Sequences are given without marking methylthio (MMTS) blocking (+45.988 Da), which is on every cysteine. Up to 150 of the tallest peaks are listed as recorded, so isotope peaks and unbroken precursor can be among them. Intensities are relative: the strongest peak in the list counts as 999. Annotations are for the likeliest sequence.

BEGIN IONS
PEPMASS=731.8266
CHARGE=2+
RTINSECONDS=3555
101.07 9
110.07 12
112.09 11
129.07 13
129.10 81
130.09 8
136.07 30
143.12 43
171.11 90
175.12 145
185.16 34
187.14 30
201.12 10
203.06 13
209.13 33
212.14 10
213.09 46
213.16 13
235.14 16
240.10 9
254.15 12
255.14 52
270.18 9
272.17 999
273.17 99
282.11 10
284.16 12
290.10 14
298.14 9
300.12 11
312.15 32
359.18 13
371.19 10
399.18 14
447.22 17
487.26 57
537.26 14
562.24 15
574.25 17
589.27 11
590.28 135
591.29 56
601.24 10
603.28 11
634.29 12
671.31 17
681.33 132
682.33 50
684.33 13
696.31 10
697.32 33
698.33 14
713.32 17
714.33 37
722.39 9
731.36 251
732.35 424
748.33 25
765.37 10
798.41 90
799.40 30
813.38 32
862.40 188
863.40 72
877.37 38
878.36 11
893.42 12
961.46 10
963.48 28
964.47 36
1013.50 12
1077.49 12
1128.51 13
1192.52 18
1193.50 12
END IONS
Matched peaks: Imm-Q 101.07; Imm-R-NH3 112.09; y1 175.12; b2 203.06; b3 290.10; b6 601.24; y6-NH3 748.33; y6 765.37; y7-CH4SO 798.41; y7-CH4SO isotope 799.40; y7 862.40; y7 isotope 863.40; y8 961.46
Peptide call: SDSPDVPSM(ox)DQIR
Posterior probability: 90%
Calculated mass: 1461.6406 Da | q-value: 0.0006 | Taxon: Saccharomyces cerevisiae | Order not shown by the fragments: S1-D2, P4-D5, S8-I12

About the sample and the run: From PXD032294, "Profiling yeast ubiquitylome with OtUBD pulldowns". The biological material was derived from Saccharomyces cerevisiae. Sample conditions: material: whole cell lysate, affinity pulldown eluate; medium: YPD; time: mid-exponential phase. The proteins had been digested by trypsin. What were the spectra measured on? Q Exactive.